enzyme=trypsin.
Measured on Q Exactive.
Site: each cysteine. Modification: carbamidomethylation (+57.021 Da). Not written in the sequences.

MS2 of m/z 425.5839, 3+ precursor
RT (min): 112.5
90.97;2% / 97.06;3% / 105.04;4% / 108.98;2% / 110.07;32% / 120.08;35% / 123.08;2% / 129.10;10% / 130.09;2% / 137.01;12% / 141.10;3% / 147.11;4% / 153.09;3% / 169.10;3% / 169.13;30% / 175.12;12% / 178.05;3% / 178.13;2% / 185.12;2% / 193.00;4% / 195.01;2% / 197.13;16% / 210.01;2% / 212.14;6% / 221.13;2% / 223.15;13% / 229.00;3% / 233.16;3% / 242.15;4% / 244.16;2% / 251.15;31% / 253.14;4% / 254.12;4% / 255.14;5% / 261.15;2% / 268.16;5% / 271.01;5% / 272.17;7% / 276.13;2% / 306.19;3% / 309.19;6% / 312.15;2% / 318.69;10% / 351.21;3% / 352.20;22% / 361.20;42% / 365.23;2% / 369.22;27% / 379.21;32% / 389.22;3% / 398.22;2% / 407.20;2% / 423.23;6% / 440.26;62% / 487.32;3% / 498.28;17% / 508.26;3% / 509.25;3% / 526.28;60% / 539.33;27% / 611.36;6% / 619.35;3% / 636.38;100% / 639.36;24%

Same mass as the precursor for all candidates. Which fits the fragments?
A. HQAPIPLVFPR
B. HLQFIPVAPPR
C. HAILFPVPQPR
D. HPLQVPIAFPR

(B)

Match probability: 0.99
What each peak is: [(175.12, "y1+"), (272.17, "y2+"), (369.22, "y3+"), (185.12, "y3++"), (440.26, "y4+"), (539.33, "y5+"), (636.38, "y6+"), (318.69, "y6++"), (251.15, "b2+"), (379.21, "b3+"), (526.28, "b4+"), (639.36, "b5+"), (255.14, "y2-NH3+"), (352.20, "y3-NH3+"), (423.23, "y4-NH3+"), (619.35, "y6-NH3+"), (361.20, "b3-H2O+"), (508.26, "b4-H2O+"), (509.25, "b4-NH3+"), (223.15, "a2+"), (351.21, "a3+"), (498.28, "a4+"), (611.36, "a5+"), (141.10, "AP-CO internal"), (169.10, "AP internal"), (169.13, "PV-CO internal"), (197.13, "PV internal"), (242.15, "LQ internal"), (268.16, "PVA internal"), (276.13, "QF internal"), (389.22, "LQF internal"), (110.07, "Imm-H"), (120.08, "Imm-F")]